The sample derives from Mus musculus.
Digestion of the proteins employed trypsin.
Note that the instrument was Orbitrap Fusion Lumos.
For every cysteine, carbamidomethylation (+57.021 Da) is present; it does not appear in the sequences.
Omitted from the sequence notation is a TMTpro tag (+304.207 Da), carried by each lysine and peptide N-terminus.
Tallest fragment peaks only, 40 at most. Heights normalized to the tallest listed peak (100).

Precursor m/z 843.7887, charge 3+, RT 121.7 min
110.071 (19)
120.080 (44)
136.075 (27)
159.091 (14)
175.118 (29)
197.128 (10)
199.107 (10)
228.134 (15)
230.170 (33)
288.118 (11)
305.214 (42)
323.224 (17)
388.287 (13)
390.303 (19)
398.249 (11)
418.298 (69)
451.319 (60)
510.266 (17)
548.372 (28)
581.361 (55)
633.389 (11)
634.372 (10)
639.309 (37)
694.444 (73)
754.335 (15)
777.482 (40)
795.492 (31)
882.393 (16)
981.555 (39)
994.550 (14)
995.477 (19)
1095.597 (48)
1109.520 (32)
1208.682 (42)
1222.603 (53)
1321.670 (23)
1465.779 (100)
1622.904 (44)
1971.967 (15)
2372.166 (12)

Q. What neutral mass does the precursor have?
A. Applying (m/z − 1.00728) × 3 yields 2528.344 Da.

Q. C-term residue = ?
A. R (arginine).

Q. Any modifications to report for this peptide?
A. Negative.

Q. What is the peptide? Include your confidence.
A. IYLTADNLVLNLQDESFTR
Estimated confidence: secure, 99%
Close rivals: none found

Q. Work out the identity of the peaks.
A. 175.118: y1; 510.266: y4; 639.309: y5; 754.335: y6; 882.393: y7; 995.477: y8; 1109.520: y9; 1222.603: y10; 1321.670: y11; 418.298: b1; 581.361: b2; 694.444: b3; 795.492: b4; 981.555: b6; 1095.597: b7; 1208.682: b8; 777.482: b4-H2O; 390.303: a1; 228.134: int. NL; 288.118: int. TAD; 120.080: imm(F); 136.075: imm(Y); 305.214: whole tag

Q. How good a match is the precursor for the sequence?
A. The theoretical m/z is 843.7888, which gives an error of -0.2 ppm.